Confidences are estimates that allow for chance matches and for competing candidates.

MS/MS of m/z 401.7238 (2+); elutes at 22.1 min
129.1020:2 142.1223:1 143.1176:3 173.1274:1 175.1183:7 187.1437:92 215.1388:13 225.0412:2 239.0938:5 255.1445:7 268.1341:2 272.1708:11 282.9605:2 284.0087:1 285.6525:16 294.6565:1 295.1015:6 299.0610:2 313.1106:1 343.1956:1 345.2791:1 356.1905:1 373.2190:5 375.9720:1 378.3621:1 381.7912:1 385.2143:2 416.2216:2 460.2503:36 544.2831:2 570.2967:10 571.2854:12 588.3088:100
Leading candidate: TLQSTPR, 99%
Modified residues: none; Precursor error: -1.8 ppm; Explained intensity: 89%; Protein: Factor associated with metabolism and energy (CCDC198, Q9NVL8); Position in protein: 193-199; Taxon: Homo sapiens; Precursor neutral mass: 801.433 Da; Stretches of unproven order: T1-L2
Fragment annotation:
- 588.3088: y5
- 187.1437: a2
- 460.2503: y4
- 285.6525: y5-H2O++
- 215.1388: b2
- 571.2854: y5-NH3
- 272.1708: y2
- 570.2967: y5-H2O
- 255.1445: y2-NH3
- 175.1183: y1
- 373.2190: y3
- 294.6565: y5++
- 356.1905: y3-NH3
- 343.1956: b3

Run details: Organism(s): Homo sapiens. Enzyme used for proteolysis: trypsin. Spectra were acquired by HCD fragmentation.